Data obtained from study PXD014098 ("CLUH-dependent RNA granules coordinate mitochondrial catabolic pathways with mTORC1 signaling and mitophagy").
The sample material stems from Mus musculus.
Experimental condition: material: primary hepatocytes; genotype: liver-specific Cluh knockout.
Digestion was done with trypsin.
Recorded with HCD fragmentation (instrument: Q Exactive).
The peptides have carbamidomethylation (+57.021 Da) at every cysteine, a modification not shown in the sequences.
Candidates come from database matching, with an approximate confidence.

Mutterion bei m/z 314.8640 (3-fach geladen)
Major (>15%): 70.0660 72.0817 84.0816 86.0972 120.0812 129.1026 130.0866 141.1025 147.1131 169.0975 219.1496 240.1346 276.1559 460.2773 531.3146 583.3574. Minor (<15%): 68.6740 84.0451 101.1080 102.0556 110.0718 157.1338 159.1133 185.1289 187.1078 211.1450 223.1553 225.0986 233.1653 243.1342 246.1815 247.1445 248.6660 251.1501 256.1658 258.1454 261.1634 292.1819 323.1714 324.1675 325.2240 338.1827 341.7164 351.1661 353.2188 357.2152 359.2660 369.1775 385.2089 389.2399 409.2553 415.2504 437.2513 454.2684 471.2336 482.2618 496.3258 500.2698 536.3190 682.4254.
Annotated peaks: imm(V) = 72.0817; imm(K-NH3) = 84.0816; imm(L/I) = 86.0972; imm(K) = 101.1080; imm(H) = 110.0718; imm(F) = 120.0812; y1-H2O = 129.1026; y1-NH3 = 130.0866; y1 = 147.1131; a2 = 233.1653; y2 = 246.1815; y4^2+ = 248.6660; b2 = 261.1634; y5^2+ = 292.1819; internal VSH = 324.1675; internal SHI = 338.1827; y6^2+ = 341.7164; y3 = 359.2660; y7^2+ = 415.2504; internal VSHI = 437.2513; internal FVSH = 471.2336; y4 = 496.3258; y5 = 583.3574; y6 = 682.4254
Best candidate: LFVSHIVK [99%]
Modifications: none | Chemical formula: C46H75N11O10 | Error: +0.4 ppm | Explained intensity: 47% | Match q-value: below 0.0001 | Measured neutral mass: 941.570 Da